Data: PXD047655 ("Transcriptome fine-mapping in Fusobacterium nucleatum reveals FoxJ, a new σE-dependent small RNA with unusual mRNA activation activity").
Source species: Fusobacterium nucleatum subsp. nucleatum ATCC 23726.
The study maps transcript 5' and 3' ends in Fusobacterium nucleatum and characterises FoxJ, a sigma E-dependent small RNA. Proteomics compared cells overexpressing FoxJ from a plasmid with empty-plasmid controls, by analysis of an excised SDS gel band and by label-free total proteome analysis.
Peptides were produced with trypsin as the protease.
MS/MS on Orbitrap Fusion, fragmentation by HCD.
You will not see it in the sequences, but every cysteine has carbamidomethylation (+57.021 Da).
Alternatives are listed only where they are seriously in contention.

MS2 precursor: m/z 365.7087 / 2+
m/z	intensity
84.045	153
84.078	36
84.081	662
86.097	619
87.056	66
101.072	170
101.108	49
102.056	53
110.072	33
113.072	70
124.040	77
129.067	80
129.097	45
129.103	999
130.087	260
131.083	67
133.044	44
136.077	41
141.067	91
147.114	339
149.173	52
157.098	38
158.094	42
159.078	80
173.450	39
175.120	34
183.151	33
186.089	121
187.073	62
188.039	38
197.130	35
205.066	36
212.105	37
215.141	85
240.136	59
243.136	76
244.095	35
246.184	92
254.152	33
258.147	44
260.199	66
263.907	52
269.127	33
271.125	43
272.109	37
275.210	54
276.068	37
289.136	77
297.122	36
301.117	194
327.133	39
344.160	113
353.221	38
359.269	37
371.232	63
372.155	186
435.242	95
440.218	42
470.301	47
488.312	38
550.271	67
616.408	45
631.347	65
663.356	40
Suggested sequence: VGENAIK, probability 0.85
Modifications: none; Formula: C31H55N9O11; Theoretical neutral mass: 729.4021 Da; Intensity explained: 55%; Bond coverage: 4 of 6
Interpreted peaks: 84.045 is E-H2O immonium; 84.081 is K-NH3 immonium; 86.097 is L/I immonium; 87.056 is N immonium; 101.108 is K immonium; 102.056 is E immonium; 129.103 is a2; 130.087 is y1-NH3; 147.114 is y1; 157.098 is b2; 258.147 is a3; 260.199 is y2; 301.117 is int. GEN; 631.347 is y6